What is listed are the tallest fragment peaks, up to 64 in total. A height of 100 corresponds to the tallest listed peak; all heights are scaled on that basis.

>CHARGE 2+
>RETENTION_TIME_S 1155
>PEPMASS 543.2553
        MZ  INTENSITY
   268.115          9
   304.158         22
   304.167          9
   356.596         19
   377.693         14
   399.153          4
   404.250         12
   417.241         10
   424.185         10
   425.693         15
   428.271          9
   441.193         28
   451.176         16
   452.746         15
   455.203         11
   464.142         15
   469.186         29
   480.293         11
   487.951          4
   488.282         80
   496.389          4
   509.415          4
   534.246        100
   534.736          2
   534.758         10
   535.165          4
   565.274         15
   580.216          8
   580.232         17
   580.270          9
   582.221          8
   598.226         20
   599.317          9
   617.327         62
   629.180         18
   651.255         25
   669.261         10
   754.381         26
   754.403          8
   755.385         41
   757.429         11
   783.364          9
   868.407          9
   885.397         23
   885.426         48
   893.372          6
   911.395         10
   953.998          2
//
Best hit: EAMHEAIER
Match confidence: very high
Formula: C44H72N14O16S
Error: -1.0 ppm
Cleavages seen: 7 of 8
Source protein: Pyruvate dehydrogenase E1 component subunit alpha (pdhA, A0A1M5GET3)
Position in protein: 217-225
Organism: Flavobacterium johnsoniae
Specificity: one end was not made by the enzyme
Residues the ladder does not order: E1-A2
Identified fragments: {"304.158": "y2", "417.241": "y3", "488.282": "y4", "617.327": "y5", "754.381": "y6", "377.693": "y6^2+", "885.426": "y7", "469.186": "b4", "598.226": "b5", "669.261": "b6", "911.395": "b8", "599.317": "y5-18", "868.407": "y7-17", "451.176": "b4-18", "580.216": "b5-18", "651.255": "b6-18", "893.372": "b8-18", "534.246": "precursor-18^2+", "534.736": "precursor-17^2+"}

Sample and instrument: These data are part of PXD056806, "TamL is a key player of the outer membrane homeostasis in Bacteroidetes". Source organism: Flavobacterium johnsoniae. Digest: trypsin. Instrument | timsTOF Pro.